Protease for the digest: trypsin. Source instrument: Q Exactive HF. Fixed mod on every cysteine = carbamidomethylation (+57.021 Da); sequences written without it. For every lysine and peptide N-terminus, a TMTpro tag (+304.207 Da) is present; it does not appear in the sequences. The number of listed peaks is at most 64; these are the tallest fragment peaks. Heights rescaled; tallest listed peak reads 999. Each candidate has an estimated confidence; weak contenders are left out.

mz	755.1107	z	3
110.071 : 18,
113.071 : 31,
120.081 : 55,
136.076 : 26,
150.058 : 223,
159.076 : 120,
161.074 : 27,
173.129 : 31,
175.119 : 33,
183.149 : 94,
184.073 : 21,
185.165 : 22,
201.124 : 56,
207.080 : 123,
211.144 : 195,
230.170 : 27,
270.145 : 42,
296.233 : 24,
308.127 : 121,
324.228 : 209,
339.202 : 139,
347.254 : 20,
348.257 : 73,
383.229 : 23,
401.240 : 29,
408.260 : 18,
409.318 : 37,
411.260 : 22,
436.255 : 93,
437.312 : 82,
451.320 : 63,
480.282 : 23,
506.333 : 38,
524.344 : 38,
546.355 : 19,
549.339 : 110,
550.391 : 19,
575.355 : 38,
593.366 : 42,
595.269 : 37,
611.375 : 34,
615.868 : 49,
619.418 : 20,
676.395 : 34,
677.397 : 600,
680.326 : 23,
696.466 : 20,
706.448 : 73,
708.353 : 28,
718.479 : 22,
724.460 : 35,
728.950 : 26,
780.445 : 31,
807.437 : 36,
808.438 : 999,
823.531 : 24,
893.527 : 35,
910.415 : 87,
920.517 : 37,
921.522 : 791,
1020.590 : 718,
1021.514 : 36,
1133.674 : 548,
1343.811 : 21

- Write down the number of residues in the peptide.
  18 residues.

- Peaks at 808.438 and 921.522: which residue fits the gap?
  It works out to 113.084, which fits leucine or isoleucine (L/I) (residue mass 113.084).

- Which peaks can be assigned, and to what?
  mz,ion
150.058,y1
159.076,internal TG
173.129,internal IS-CO
183.149,internal LP-CO
201.124,internal IS
207.080,y2
211.144,internal LP
308.127,y3
324.228,internal LPL
401.240,internal IISS
408.260,a1
436.255,b1
437.312,internal LPLI
524.344,internal PLIIS
549.339,b2
611.375,internal PLIISS
677.397,b3
780.445,a4
808.438,b4
893.527,a5
920.517,y9
921.522,b5
1020.590,b6
1133.674,b7
1343.811,b9

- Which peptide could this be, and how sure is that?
  MLQMLVLPLIISSLVTGM
Match probability: 99%

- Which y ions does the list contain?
  y1, y2, y3 and y9.

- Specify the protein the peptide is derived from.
  Excitatory amino acid transporter 1 (Slc1a3, P24942), residues 91 to 108.

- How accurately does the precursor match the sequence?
  The theoretical value, m/z 755.1103, yields a relative error of +0.6 ppm.

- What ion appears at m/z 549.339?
  m/z 549.339 corresponds to b2, i.e. the first 2 residues (ML), charge 1+.